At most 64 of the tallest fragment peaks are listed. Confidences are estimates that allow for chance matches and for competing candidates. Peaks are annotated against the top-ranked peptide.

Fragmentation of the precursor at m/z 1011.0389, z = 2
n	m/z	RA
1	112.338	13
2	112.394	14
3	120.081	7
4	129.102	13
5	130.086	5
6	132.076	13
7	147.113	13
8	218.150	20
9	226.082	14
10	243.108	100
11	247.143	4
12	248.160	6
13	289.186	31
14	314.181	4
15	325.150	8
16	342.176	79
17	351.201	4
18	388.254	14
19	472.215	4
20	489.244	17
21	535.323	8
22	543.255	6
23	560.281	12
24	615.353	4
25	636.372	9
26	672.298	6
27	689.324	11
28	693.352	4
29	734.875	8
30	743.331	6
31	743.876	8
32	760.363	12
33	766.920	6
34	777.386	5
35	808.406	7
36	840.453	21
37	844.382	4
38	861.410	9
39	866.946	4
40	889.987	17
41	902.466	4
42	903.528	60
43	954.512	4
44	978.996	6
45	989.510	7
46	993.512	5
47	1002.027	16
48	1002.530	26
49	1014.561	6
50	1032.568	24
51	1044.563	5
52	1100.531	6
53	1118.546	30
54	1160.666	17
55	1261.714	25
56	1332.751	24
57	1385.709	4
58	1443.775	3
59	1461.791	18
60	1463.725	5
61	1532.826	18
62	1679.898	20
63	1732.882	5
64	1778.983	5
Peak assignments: y1 at 147.113, y2 at 218.150, y3 at 289.186, y4 at 388.254, y5 at 535.323, y6 at 636.372, y9 at 903.528, y10 at 1032.568, y11 at 1160.666, y12 at 1261.714, y13 at 1332.751, y14 at 1461.791, y15 at 1532.826, y15²⁺ at 766.920, y16 at 1679.898, y16²⁺ at 840.453, y17²⁺ at 889.987, b2 at 243.108, b3 at 342.176, b4 at 489.244, b5 at 560.281, b6 at 689.324, b7 at 760.363, b8 at 861.410, b9 at 989.510, b10 at 1118.546, b13 at 1385.709, b13²⁺ at 693.352, b14²⁺ at 743.876, b16 at 1732.882, b16²⁺ at 866.946, b17²⁺ at 902.466, y1-H2O at 129.102, y1-NH3 at 130.086, y10-H2O at 1014.561, y14-H2O at 1443.775, b2-NH3 at 226.082, b3-NH3 at 325.150, b4-NH3 at 472.215, b5-NH3 at 543.255, b6-NH3 at 672.298, b7-NH3 at 743.331, b8-NH3 at 844.382, b10-H2O at 1100.531, b14-H2O²⁺ at 734.875, b15-H2O²⁺ at 808.406, a3 at 314.181, prec-H2O²⁺ at 1002.027, prec-NH3²⁺ at 1002.530, internal VF at 247.143, internal PGLTFV at 615.353, immonium F at 120.081
Leading candidate: NQVFAEATKEPGLTFVAAK (near certain)
Modified residues: none; Elemental formula: C92H145N23O28; Precursor error: +0.2 ppm; Share of listed intensity explained: 90%; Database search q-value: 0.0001; Precursor neutral mass: 2020.063 Da

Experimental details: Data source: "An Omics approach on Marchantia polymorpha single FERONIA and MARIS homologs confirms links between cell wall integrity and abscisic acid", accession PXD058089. This one is from Marchantia polymorpha. Thalli with rhizoids ground, urea/DTT extraction, chloroform-methanol precipitation, trypsin digest; pooled library SCX StageTip fractionation; EASY-nLC 1200 C18 nanoLC, Q Exactive Plus, data-dependent Top15 HCD. Sample details: run type: fraction series; material: thallus with rhizoids; pooled conditions: Tak-1, Tak-2, Mpfer-1, Mpmri-1; extract: strong cation exchange fractionation; fraction: SCX fraction 7. Protein cleavage by trypsin. MS2 spectra: HCD, acquired on Q Exactive Plus.